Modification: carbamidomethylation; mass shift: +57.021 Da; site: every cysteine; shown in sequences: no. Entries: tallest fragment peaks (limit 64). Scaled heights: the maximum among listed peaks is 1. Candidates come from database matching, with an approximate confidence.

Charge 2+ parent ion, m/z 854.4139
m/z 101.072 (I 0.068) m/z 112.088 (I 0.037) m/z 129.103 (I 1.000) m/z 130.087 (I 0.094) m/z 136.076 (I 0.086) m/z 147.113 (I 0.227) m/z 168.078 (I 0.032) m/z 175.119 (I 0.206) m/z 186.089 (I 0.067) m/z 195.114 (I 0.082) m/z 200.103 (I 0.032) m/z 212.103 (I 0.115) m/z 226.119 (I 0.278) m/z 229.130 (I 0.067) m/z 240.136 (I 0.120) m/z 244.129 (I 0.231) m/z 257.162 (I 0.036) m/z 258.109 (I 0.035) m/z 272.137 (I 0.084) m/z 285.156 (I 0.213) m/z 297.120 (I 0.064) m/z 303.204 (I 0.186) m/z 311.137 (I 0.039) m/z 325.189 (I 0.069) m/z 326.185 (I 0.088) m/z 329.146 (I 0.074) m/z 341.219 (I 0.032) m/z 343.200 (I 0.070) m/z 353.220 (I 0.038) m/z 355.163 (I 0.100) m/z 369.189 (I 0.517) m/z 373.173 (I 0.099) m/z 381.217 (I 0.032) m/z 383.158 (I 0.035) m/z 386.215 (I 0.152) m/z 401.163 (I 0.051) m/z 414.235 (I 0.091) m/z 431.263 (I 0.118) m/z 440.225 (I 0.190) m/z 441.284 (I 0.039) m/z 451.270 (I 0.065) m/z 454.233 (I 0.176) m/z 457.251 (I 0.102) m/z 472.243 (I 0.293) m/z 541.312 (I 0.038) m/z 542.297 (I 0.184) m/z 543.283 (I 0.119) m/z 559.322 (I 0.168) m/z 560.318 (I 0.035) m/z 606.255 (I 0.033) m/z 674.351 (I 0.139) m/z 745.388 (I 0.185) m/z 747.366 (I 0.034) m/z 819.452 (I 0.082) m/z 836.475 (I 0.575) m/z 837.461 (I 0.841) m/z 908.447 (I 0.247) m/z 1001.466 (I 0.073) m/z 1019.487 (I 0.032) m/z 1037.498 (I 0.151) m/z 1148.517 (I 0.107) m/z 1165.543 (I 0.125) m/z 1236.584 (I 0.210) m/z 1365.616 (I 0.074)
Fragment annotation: 101.072 [Q immonium]; 129.103 [y1-H2O]; 130.087 [y1-NH3]; 136.076 [Y immonium]; 147.113 [y1]; 285.156 [internal QGV]; 303.204 [y3]; 311.137 [internal EAQ-H2O]; 325.189 [b3-H2O]; 329.146 [internal EAQ]; 343.200 [b3]; 355.163 [internal DKE-H2O]; 373.173 [internal DKE]; 414.235 [y4-NH3]; 431.263 [y4]; 454.233 [b4-H2O]; 472.243 [b4]; 542.297 [y5-NH3]; 543.283 [b5]; 559.322 [y5]; 674.351 [y6]; 745.388 [y7]; 747.366 [y13++]; 908.447 [y8]; 1019.487 [y9-H2O]; 1037.498 [y9]; 1148.517 [y10-NH3]; 1165.543 [y10]; 1236.584 [y11]; 1365.616 [y12]
Matches:
1) VDKEAQEYADQQGVK, probability 0.99
Elemental formula: C72H114N20O28; Intensity explained: 51%; Protein match: Eukaryotic translation initiation factor 5B (NCU05270, Q7S829); Protein's organism: Neurospora crassa; Observed mass: 1706.813 Da; Order not shown by the fragments: V1-D2, G13-V14

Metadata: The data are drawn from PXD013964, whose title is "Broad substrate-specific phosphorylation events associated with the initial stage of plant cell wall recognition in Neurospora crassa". The sample analysed here came from Neurospora crassa. Sample conditions: strain: FGSC 2489; genotype: wild type; medium: Vogel's salts, pre-grown on 2% sucrose; treatment: D-galacturonic acid + L-rhamnose; dose: 1 mM each; time: 2 minute. The proteins had been digested by trypsin. For these measurements the instrument was Q Exactive.